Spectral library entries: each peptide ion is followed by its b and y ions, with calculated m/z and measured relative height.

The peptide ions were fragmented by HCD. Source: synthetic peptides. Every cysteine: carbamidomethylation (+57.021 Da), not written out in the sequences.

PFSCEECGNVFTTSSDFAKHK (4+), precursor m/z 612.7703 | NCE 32
147.113 31 y1
245.128 15 b2
284.172 26 y2
315.690 3 y5^2+
332.160 24 b3
412.267 5 y3
416.719 4 y7^2+
460.235 15 y8^2+
483.304 3 y4
492.191 26 b4
510.759 43 y9^2+
561.283 76 y10^2+
621.234 34 b5
630.372 16 y5
634.817 100 y11^2+
684.351 24 y12^2+
741.373 14 y13^2+
745.399 12 y6
750.276 33 b6
769.884 24 y14^2+
832.431 12 y7
849.899 13 y15^2+
910.307 8 b7
919.463 23 y8
967.328 5 b8
1020.511 21 y9
1081.371 20 b9
1121.559 14 y10
1180.440 4 b10
1268.627 5 y11

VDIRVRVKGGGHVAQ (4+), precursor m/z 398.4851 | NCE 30
147.076 19 y1
215.103 2 b2
218.114 3 y2
256.135 1 y5^2+
370.232 1 b6^2+
425.586 100 b12^3+
458.609 22 b13^3+
459.613 3 y13^3+
482.288 11 b14^3+
497.955 1 y14^3+
511.262 5 y5
569.346 2 b11^2+
637.876 64 b12^2+
687.410 1 b13^2+

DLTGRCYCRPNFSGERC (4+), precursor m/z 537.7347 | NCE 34
179.048 41 y1
229.118 10 b2
261.110 1 y4^2+
304.626 1 y5^2+
330.166 1 b3
335.150 3 y2
378.161 1 y6^2+
464.192 1 y3
483.709 1 y8^2+
514.231 1 b12^3+
521.214 10 y4
561.759 1 y9^2+
562.249 1 b14^3+
606.924 19 y14^3+
608.246 6 y5
640.607 100 y15^3+
641.774 2 y10^2+
657.297 1 b16^3+
678.301 2 y16^3+
697.309 2 b11^2+
723.306 2 y11^2+
755.314 1 y6
770.843 1 b12^2+
803.321 2 y12^2+
869.357 1 y7
966.410 1 y8

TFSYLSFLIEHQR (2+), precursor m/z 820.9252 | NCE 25
175.119 10 y1
249.123 21 b2
303.178 16 y2
336.155 16 b3
440.236 28 y3
499.219 8 b4
515.277 8 y8^2+
569.279 42 y4
571.819 9 y9^2+
612.303 10 b5
653.351 22 y10^2+
682.363 41 y5
696.867 71 y11^2+
699.335 3 b6
770.401 12 y12^2+
795.447 47 y6
846.403 5 b7
942.516 47 y7
959.487 8 b8
1029.548 100 y8
1072.571 2 b9
1142.632 39 y9
1201.614 2 b10
1305.695 14 y10
1338.673 6 b11
1392.727 30 y11
1466.731 5 b12